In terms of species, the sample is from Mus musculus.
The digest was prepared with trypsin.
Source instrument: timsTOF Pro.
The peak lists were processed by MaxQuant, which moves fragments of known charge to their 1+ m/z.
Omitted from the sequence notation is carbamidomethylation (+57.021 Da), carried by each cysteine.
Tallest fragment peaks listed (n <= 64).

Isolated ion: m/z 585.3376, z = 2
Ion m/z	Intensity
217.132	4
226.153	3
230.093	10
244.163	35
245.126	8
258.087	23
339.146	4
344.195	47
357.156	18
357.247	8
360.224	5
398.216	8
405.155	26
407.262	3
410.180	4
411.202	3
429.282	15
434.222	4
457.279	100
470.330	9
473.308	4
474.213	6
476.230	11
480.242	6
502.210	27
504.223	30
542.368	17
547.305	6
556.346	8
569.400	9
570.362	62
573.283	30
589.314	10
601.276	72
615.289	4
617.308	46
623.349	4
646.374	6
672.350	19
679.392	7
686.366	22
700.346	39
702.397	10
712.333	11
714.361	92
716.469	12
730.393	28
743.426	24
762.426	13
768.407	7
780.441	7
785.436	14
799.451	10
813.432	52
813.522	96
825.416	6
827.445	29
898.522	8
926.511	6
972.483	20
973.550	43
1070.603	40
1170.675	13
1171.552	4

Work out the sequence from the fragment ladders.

The precursor, m/z 585.3376 with charge state 2+, has neutral mass 1168.661 Da.

y fragments, read from the C-terminus, starting with one water and one proton (19.018):
y2 244.163: +225.145 = a gap that fits K + P (order open)
y3 357.247: +113.084 = L/I
y4 470.330: +113.083 = L/I
y5 569.400: +99.070 = V
y6 716.469: +147.069 = F
y7 813.522: +97.053 = P
y8 973.550: +160.028 = C(+57.02)
y9 1070.603: +97.053 = P
The gap from the last y ion to the whole peptide (MH+) is 99.06, which corresponds to V

b-ion ladder, read starting at the N-terminus, from a single proton (1.007):
b ion 357.156: +356.149 = a gap, left open
b ion 601.276: +244.120 = a gap that fits F + P, or L/I + M (order open)
b ion 700.346: +99.070 = V
b ion 813.432: +113.086 = L/I
b ion 926.511: +113.079 = L/I
The last b ion falls 225.15 short of MH+ minus water, which corresponds to a gap that fits K + P (order open)

Partial sequence: VPCPFVLL<gap 225.145>. Mass does not tell L from I, so L stands for either.

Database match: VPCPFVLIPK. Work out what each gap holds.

225.145: PK, 225.148 by calculation
The peptide's calculated mass is 1168.668 Da.

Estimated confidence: 0.99
Peaks accounted for: y2-H2O at 226.153, y2 at 244.163, b3-H2O at 339.146, int(PFV) at 344.195, b3 at 357.156, y3 at 357.247, int(FVL) at 360.224, int(CPF) at 405.155, y7 2+ at 407.262, int(PFVL) at 457.279, y4 at 470.330, int(FVLI) at 473.308, int(PCPF) at 502.210, int(CPFV) at 504.223, y5 at 569.400, int(PFVLI) at 570.362, a5 at 573.283, b5 at 601.276, a6 at 672.350, b6 at 700.346, int(PCPFVL) at 714.361, y6 at 716.469, a7 at 785.436, b7 at 813.432, y7 at 813.522, a8 at 898.522, b8 at 926.511, y8 at 973.550, y9 at 1070.603